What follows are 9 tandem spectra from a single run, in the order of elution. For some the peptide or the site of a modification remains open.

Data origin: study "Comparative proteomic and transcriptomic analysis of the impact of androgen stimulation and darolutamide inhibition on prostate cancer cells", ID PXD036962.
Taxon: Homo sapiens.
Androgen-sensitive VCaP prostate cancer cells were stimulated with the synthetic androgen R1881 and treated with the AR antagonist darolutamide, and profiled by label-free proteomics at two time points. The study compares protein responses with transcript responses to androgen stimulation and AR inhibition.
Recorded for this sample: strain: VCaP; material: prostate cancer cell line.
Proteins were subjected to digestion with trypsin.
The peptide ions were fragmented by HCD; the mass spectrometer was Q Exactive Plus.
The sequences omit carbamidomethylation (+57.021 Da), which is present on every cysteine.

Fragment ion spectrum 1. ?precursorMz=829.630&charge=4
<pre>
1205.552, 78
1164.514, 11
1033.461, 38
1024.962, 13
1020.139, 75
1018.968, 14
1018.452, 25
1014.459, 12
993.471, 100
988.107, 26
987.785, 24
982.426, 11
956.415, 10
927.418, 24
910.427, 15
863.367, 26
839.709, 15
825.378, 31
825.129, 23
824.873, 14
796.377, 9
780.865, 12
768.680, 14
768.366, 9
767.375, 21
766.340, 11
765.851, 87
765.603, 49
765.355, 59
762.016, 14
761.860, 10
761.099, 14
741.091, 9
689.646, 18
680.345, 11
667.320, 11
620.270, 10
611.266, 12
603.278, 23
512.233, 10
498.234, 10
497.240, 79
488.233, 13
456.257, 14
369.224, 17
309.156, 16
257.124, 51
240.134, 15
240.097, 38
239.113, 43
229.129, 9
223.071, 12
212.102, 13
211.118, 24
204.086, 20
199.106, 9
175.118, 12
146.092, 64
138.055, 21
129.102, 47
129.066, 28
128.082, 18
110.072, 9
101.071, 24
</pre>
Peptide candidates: {"QQPPN(deam)SFSQQHSETQGAEKPDPESSHSPPR": "uncertain, 50%", "QQPPNSFSQQHSETQGAEKPDPESSHSPPR picked at isotope +1": "outside chance, 30%", "QQPPNSFSQQ(deam)HSETQGAEKPDPESSHSPPR": "outside chance, 5%"}
Protein: Ubiquinone biosynthesis protein COQ9, mitochondrial (COQ9, O75208)
Annotation for the first candidate: {"175.12": "y1", "369.22": "y3", "456.26": "y4", "680.35": "y6", "767.38": "y7", "993.47": "y9", "497.24": "y9^2", "1205.55": "y11", "603.28": "y11^2", "667.32": "y12^2", "488.23": "y13^3", "910.43": "y17^2", "988.11": "y27^3", "257.12": "b2", "863.37": "b15^2", "239.11": "b2-18", "240.10": "b2-17", "101.07": "a1", "229.13": "a2", "825.13": "p-18^4", "129.07": "int GA", "110.07": "immonium H", "825.38": "p-18^4 M+1"}

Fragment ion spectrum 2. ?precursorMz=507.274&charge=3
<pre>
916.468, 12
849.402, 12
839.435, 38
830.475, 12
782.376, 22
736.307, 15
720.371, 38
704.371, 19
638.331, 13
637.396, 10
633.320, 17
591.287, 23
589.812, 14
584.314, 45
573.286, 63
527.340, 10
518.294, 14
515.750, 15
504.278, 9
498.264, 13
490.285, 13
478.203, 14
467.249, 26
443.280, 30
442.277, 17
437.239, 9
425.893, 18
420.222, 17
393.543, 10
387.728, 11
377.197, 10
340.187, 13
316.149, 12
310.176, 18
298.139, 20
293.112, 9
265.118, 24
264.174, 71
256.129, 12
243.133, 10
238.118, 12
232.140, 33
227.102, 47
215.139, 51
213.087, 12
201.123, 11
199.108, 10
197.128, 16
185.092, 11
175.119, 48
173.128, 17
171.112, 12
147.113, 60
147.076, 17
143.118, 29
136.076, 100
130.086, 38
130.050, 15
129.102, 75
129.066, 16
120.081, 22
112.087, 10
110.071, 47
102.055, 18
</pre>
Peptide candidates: {"ELPPEIPSHSANVK picked at isotope +2": "favoured, 80%"}
Annotation: {"147.11": "y1", "518.29": "y5", "839.44": "y8", "420.22": "y8^2", "589.81": "y11^2", "393.54": "y11^3", "638.33": "y12^2", "425.89": "y12^3", "243.13": "b2", "340.19": "b3", "437.24": "b4", "129.10": "y1-18", "130.09": "y1-17", "102.06": "a1", "215.14": "a2", "110.07": "immonium H"}

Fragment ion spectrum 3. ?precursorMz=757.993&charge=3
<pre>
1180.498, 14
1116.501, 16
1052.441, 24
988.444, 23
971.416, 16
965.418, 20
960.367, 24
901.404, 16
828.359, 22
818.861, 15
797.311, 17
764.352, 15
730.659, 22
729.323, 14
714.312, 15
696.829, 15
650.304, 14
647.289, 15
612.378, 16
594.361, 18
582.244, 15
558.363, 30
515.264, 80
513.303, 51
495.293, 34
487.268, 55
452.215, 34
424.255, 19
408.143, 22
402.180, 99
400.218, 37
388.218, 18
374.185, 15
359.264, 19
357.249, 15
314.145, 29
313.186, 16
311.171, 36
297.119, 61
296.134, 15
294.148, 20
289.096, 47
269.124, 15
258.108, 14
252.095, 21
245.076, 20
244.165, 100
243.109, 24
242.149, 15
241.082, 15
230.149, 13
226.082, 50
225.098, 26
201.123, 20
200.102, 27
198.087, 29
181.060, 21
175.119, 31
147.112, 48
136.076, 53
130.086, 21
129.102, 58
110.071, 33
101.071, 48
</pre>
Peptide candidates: {"QNAQEDEYIQSHNFDSAM(ox)K picked at isotope +1": "secure, 99%"}
Elemental formula: C94H139N27O37S | Protein: Ral GTPase-activating protein subunit alpha-2 (RALGAPA2, Q2PPJ7) | Stretches of unproven order: Q1-N2, Q4-Y8, F14-D15, S16-A17
Annotation: {"147.11": "y1", "294.15": "y2", "452.22": "y4", "714.31": "y6", "828.36": "y7", "965.42": "y8", "1052.44": "y9", "1180.50": "y10", "647.29": "y11^2", "243.11": "b2", "314.15": "b3", "129.10": "y1-18", "130.09": "y1-17", "230.15": "y2-64", "388.22": "y4-64", "764.35": "y7-64", "988.44": "y9-64", "1116.50": "y10-64", "582.24": "y10-17^2", "225.10": "b2-18", "226.08": "b2-17", "296.13": "b3-18", "297.12": "b3-17", "797.31": "b7-18", "960.37": "b8-18", "101.07": "a1", "110.07": "immonium H", "136.08": "immonium Y"}

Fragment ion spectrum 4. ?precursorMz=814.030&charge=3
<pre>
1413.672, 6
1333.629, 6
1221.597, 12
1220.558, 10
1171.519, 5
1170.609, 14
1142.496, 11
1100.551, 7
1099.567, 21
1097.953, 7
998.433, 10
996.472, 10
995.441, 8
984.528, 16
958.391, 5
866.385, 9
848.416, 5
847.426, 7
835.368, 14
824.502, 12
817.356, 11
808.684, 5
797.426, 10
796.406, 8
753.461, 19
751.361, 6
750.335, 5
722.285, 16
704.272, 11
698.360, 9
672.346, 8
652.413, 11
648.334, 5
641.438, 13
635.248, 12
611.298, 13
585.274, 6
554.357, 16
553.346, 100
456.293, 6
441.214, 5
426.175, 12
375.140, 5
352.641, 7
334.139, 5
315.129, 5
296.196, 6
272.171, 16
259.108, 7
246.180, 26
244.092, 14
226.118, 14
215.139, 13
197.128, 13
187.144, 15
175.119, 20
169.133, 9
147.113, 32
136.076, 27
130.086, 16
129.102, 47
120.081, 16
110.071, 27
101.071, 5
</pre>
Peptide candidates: {"HD(-h2o)GTGGQSIYGDKFEDENFDVK": "outside chance, 25%", "HDGT(-h2o)GGQSIYGDKFEDENFDVK": "outside chance, 10%"}
Too few site-determining ions to place the modification firmly.
Annotation for the first candidate: {"147.11": "y1", "246.18": "y2", "751.36": "y6", "866.39": "y7", "995.44": "y8", "1142.50": "y9", "635.25": "b7", "722.29": "b8", "835.37": "b9", "998.43": "b10", "1097.95": "b20^2", "129.10": "y1-18", "130.09": "y1-17", "375.14": "b4-18", "704.27": "b8-18", "352.64": "b8-18^2", "817.36": "b9-18", "958.39": "b18-17^2", "101.07": "immonium Q", "110.07": "immonium H", "120.08": "immonium F", "136.08": "immonium Y"}

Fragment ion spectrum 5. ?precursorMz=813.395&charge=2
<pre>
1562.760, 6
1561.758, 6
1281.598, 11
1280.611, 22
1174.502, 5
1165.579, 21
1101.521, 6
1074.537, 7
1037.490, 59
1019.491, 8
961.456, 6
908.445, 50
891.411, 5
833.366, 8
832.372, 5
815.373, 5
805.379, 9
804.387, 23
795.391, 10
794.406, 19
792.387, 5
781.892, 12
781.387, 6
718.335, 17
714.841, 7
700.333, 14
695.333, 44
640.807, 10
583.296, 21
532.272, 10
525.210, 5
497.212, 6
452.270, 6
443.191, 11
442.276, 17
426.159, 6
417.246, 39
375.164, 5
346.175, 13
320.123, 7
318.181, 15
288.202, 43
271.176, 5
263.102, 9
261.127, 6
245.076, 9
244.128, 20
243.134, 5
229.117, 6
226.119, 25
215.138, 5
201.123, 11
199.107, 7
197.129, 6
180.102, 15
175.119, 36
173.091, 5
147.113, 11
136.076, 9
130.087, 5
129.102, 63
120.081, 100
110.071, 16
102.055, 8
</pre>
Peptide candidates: {"(fo)-LGFDKENVYDELR": "probable, 90%"}
Elemental formula: C72H108N18O25 | Protein: SWI/SNF-related matrix-associated actin-dependent regulator of chromatin subfamily A member 5 (SMARCA5, O60264) | Stretches of unproven order: L1-G2
Annotation: {"175.12": "y1", "288.20": "y2", "417.25": "y3", "532.27": "y4", "695.33": "y5", "794.41": "y6", "908.45": "y7", "1037.49": "y8", "1165.58": "y9", "583.30": "y9^2", "1280.61": "y10", "640.81": "y10^2", "199.11": "b2", "346.18": "b3", "718.34": "b6", "832.37": "b7", "271.18": "y2-17", "891.41": "y7-17", "1019.49": "y8-18", "443.19": "b4-18", "700.33": "b6-18", "318.18": "a3", "804.39": "p-18^2", "215.14": "int EL-28", "243.13": "int EL", "244.13": "int DK", "245.08": "int DE", "263.10": "int FD", "320.12": "int GFD", "102.06": "immonium E", "120.08": "immonium F", "136.08": "immonium Y"}

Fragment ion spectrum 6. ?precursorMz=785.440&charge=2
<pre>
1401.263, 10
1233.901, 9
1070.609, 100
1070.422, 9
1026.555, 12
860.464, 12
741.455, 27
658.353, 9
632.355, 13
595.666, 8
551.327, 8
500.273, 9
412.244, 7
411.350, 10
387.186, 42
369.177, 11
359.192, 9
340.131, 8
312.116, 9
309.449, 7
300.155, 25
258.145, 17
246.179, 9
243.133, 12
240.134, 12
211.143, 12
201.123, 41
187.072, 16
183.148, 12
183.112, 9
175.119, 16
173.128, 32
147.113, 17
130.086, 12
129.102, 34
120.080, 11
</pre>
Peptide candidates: {"SLGEIPIVESEIK(fo)K": "favoured, 75%", "SLGEIPIVES(fo)EIKK": "outside chance, 15%"}
Too few site-determining ions to place the modification firmly.
Protein: Coatomer subunit beta (COPB1, P53618)
Annotation for the first candidate: {"147.11": "y1", "632.36": "y5", "860.46": "y7", "1070.61": "y9", "201.12": "b2", "258.15": "b3", "387.19": "b4", "500.27": "b5", "129.10": "y1-18", "130.09": "y1-17", "183.11": "b2-18", "240.13": "b3-18", "369.18": "b4-18", "173.13": "a2", "359.19": "a4", "183.15": "int IP-28", "187.07": "int GE", "211.14": "int IP", "243.13": "int EI", "300.16": "int LGE"}

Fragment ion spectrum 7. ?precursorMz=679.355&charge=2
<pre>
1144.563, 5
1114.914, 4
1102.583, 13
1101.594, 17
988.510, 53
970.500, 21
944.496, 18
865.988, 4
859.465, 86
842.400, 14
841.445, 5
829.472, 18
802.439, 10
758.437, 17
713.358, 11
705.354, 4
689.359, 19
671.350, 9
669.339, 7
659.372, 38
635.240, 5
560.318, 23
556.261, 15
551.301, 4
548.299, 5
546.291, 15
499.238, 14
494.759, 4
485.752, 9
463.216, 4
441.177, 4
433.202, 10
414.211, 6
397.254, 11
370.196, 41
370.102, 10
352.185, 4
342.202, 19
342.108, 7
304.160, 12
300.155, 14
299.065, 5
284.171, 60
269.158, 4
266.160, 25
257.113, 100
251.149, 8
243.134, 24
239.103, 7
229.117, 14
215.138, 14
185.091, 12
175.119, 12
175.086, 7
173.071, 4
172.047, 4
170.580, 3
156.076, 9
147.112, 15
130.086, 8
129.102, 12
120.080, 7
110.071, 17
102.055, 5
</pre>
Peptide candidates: {"(fo)-EVLEGLEYLHK": "probable, 90%"}
Elemental formula: C62H96N14O20 | Protein: Serine/threonine-protein kinase OSR1 (OXSR1, O95747) | Stretches of unproven order: E1-V2
Annotation: {"147.11": "y1", "284.17": "y2", "397.25": "y3", "560.32": "y4", "689.36": "y5", "802.44": "y6", "859.47": "y7", "988.51": "y8", "494.76": "y8^2", "1101.59": "y9", "551.30": "y9^2", "257.11": "b2", "370.20": "b3", "499.24": "b4", "556.26": "b5", "669.34": "b6", "129.10": "y1-18", "130.09": "y1-17", "266.16": "y2-18", "671.35": "y5-18", "841.45": "y7-18", "970.50": "y8-18", "485.75": "y8-18^2", "239.10": "b2-18", "352.19": "b3-18", "229.12": "a2", "342.20": "a3", "215.14": "int LE-28", "243.13": "int LE", "251.15": "int LH", "300.16": "int LEG", "414.21": "int YLH", "463.22": "int GLEY", "102.06": "immonium E", "110.07": "immonium H"}

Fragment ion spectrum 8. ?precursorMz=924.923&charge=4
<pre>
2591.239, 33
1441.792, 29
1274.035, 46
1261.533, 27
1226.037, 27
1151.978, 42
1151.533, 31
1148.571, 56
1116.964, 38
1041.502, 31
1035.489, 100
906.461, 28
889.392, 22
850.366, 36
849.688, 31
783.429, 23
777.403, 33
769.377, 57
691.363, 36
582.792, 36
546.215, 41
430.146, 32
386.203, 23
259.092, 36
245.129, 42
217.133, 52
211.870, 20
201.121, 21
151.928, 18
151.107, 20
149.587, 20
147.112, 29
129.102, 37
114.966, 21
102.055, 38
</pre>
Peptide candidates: {"KSFVESVEEIPFADDVEDTYDDKTEDSSLQEK picked at isotope +2": "probable, 90%"}
Elemental formula: C159H240N36O65 | Protein: [F-actin]-monooxygenase MICAL3 (MICAL3, Q7RTP6) | Stretches of unproven order: K1-V7, P11-F12, A13-D22, K23-D26, S27-E31
Annotation: {"147.11": "y1", "691.36": "y6", "582.79": "y10^2", "1151.98": "y20^2", "1274.04": "y22^2", "849.69": "y22^3", "777.40": "b7", "906.46": "b8", "1035.49": "b9", "1148.57": "b10", "129.10": "y1-18", "386.20": "y3-18", "546.22": "int PFADD", "102.06": "immonium E"}

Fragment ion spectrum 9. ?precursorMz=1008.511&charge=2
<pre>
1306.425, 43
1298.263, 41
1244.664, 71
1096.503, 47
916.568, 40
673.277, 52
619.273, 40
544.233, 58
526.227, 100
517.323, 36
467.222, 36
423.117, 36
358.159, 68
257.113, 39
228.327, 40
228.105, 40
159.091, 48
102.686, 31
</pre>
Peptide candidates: {"(fo)-EVTWEVLEGEVEKEALK": "uncertain, 40%"}
Annotation: {"1244.66": "y11", "257.11": "b2", "358.16": "b3", "544.23": "b4", "673.28": "b5", "526.23": "b4-18", "159.09": "immonium W"}